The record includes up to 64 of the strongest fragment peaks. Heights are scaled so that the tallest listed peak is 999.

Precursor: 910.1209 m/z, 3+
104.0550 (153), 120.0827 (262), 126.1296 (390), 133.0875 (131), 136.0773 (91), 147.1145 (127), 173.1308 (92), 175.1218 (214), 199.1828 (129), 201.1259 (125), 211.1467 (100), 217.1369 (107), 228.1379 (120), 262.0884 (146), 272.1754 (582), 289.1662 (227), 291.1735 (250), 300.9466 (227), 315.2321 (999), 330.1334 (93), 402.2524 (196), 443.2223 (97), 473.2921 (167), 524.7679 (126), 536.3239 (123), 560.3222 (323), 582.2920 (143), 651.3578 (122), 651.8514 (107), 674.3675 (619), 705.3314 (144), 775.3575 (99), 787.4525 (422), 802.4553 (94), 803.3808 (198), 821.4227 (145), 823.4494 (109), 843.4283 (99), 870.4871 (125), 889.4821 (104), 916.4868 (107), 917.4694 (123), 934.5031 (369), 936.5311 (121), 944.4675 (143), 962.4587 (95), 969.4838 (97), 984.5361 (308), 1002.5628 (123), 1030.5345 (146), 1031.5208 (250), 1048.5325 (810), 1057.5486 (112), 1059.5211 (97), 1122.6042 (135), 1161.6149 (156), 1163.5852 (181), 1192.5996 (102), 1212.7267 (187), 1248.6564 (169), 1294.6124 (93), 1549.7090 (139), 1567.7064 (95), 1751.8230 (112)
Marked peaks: 175.1218 = y1 +R, 289.1662 = y2 +N, 402.2524 = y3 +L, 473.2921 = y4 +A, 560.3222 = y5 +S, 674.3675 = y6 +N, 787.4525 = y7 +L, 1048.5325 = y9 +NM[+15.9949], 524.7679 = y9^2+, 1161.6149 = y10 +I, 1248.6564 = y11 +S, 843.4283 = y22^3+, 330.1334 = b3 +EAE, 443.2223 = b4 +I, 821.4227 = b7 +LHQ, 934.5031 = b8 +I, 1163.5852 = b10 +DN, 582.2920 = b10^2+, 1294.6124 = b11 +M, 705.3314 = b12^2+ +D, 1567.7064 = b14 +AS, 870.4871 = y8-CH4SO, 984.5361 = y9-CH4SO, 1030.5345 = y9-H2O, 916.4868 = b8-H2O, 917.4694 = b8-NH3, 1031.5208 = b9-H2O, 1549.7090 = b14-H2O, 775.3575 = b14-H2O^2+, 962.4587 = b17-H2O^2+, 173.1308 = int. SI-CO, 201.1259 = int. SI, 228.1379 = int. IN, 262.0884 = int. NM[+15.9949], 104.0550 = immonium M
Sequence: EAEILHQIDNMDASINM[+15.9949]LNSALNR
Probability correct: 99%
Molecular formula: C112H186N34O41S2
Monoisotopic mass: 2727.2956 Da
Precursor error: +16.6 ppm

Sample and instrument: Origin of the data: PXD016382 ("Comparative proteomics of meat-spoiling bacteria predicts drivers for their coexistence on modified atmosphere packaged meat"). Experimental condition: material: bacterial cells; medium: meat simulation medium; time: exponential growth phase. For digestion, trypsin was used. Fragmentation by HCD; spectra measured on Q Exactive HF-X.